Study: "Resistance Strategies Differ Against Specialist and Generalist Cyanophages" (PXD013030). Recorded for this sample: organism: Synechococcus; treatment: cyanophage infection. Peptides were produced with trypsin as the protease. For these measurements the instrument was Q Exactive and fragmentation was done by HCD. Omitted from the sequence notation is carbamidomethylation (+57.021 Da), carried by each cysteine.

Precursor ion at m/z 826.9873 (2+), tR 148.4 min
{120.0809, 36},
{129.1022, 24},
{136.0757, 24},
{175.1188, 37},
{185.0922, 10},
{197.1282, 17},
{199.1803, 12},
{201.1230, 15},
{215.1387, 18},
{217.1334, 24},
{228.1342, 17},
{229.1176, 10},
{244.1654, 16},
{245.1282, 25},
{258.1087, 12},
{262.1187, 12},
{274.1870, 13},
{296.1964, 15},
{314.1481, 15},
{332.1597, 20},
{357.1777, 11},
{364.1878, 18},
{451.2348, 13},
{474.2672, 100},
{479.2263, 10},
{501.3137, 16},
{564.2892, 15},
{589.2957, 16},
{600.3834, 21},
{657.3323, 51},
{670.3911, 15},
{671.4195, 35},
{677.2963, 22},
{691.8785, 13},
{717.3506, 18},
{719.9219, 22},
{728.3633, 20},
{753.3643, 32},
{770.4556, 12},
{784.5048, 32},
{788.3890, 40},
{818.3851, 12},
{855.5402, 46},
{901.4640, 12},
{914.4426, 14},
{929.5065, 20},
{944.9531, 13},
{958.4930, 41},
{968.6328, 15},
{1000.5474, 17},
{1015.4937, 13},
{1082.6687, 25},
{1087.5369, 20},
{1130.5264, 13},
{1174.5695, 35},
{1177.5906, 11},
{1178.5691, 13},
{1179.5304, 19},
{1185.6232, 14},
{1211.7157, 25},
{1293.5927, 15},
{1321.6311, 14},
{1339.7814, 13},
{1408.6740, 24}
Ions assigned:
- 129.1022: y1-H2O
- 197.1282: b2-H2O
- 215.1387: b2
- 244.1654: y2
- 296.1964: b3-H2O
- 357.1777: VQE internal
- 501.3137: y4
- 600.3834: y5
- 670.3911: y12(2+)
- 671.4195: y6
- 719.9219: y13(2+)
- 770.4556: y14(2+)
- 784.5048: y7
- 855.5402: y8
- 968.6328: y9
- 1082.6687: y10
- 1211.7157: y11
- 1339.7814: y12
Peptide call: LTVQENLALAVTRPK
Certainty: 0.99
Alternative assignments: -
Monoisotopic mass: 1651.9621 Da
Error: -1.2 ppm
Cleavages seen: 12 of 14
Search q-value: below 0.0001
Residues whose order the peaks leave open: T12-R13, P14-K15